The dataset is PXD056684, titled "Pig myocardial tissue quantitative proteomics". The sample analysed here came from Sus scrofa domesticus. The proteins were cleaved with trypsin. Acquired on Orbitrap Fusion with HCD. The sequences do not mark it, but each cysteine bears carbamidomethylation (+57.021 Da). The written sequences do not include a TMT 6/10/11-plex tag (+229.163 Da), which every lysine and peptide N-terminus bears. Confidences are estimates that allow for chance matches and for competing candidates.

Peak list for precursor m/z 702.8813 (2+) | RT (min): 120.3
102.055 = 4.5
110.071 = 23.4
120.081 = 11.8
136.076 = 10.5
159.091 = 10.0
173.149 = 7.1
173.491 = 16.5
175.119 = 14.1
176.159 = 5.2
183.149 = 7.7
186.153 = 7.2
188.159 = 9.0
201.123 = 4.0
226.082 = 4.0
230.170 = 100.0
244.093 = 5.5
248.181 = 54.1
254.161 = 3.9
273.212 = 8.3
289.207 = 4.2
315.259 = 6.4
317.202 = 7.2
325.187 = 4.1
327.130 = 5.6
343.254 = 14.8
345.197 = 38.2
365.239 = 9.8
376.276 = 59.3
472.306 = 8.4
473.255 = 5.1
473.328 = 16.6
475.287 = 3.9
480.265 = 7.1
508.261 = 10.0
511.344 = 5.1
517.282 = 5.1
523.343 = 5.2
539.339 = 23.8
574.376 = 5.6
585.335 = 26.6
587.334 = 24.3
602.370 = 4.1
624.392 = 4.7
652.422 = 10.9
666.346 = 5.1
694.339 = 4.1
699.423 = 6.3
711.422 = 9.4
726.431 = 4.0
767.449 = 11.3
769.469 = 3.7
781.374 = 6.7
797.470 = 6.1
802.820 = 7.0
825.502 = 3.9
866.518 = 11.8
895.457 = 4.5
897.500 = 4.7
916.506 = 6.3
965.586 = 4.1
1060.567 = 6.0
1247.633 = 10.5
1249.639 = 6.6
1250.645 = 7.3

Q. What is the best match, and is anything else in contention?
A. DYWSTFK
Match confidence: high
Next best: none close

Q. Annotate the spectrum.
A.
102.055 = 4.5 ?
110.071 = 23.4 ?
120.081 = 11.8 F immonium
136.076 = 10.5 Y immonium
159.091 = 10.0 W immonium
173.149 = 7.1 ?
173.491 = 16.5 ?
175.119 = 14.1 ?
176.159 = 5.2 ?
183.149 = 7.7 ?
186.153 = 7.2 ?
188.159 = 9.0 ?
201.123 = 4.0 ?
226.082 = 4.0 ?
230.170 = 100.0 whole tag
244.093 = 5.5 ?
248.181 = 54.1 ?
254.161 = 3.9 ?
273.212 = 8.3 ?
289.207 = 4.2 ?
315.259 = 6.4 ?
317.202 = 7.2 a1
325.187 = 4.1 ?
327.130 = 5.6 ?
343.254 = 14.8 ?
345.197 = 38.2 b1
365.239 = 9.8 ?
376.276 = 59.3 y1
472.306 = 8.4 ?
473.255 = 5.1 ?
473.328 = 16.6 ?
475.287 = 3.9 ?
480.265 = 7.1 a2
508.261 = 10.0 b2
511.344 = 5.1 ?
517.282 = 5.1 ?
523.343 = 5.2 y2
539.339 = 23.8 ?
574.376 = 5.6 ?
585.335 = 26.6 ?
587.334 = 24.3 ?
602.370 = 4.1 ?
624.392 = 4.7 y3
652.422 = 10.9 ?
666.346 = 5.1 a3
694.339 = 4.1 b3
699.423 = 6.3 ?
711.422 = 9.4 y4
726.431 = 4.0 ?
767.449 = 11.3 ?
769.469 = 3.7 ?
781.374 = 6.7 b4
797.470 = 6.1 ?
802.820 = 7.0 ?
825.502 = 3.9 ?
866.518 = 11.8 ?
895.457 = 4.5 ?
897.500 = 4.7 y5
916.506 = 6.3 ?
965.586 = 4.1 ?
1060.567 = 6.0 y6
1247.633 = 10.5 ?
1249.639 = 6.6 ?
1250.645 = 7.3 ?

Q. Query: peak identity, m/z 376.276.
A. m/z 376.276: y1, the last residue (K), charge 1+.

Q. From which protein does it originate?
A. Apolipoprotein C-III (APOC3, P27917), residues 72 to 78.

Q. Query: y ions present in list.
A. y1, y2, y3, y4, y5 and y6.

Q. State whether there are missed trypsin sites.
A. No site was missed.